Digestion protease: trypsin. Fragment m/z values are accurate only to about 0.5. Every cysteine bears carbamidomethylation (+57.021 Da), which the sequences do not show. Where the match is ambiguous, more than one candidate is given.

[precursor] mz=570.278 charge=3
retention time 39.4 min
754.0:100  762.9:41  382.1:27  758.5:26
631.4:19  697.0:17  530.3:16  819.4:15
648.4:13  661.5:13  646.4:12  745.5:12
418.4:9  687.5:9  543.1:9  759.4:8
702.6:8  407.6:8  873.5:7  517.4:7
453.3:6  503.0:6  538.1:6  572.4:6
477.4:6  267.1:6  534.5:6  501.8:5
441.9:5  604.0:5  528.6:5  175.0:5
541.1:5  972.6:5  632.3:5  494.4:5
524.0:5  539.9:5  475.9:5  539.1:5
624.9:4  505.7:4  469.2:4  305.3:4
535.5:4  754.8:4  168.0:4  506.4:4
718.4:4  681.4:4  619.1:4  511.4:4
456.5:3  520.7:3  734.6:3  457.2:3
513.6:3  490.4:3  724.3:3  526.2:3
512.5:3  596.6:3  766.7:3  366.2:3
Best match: AMNADKQMGMNVISAK (confident)
Formula: C69H121N21O23S3; Calculated mass: 1707.8106 Da; Share of listed intensity explained: 42%; Order taken from the database: A1-M2, K6-Q7, M8-G9, S14-K16
Peaks accounted for:
- 305.3: y3
- 418.4: y4
- 517.4: y5
- 631.4: y6
- 382.1: y7^2
- 475.9: y9^2
- 604.0: y11^2
- 661.5: y12^2
- 697.0: y13^2
- 754.0: y14^2
- 646.4: b12^2
- 819.4: y8 or y15^2
- 632.3: y6+i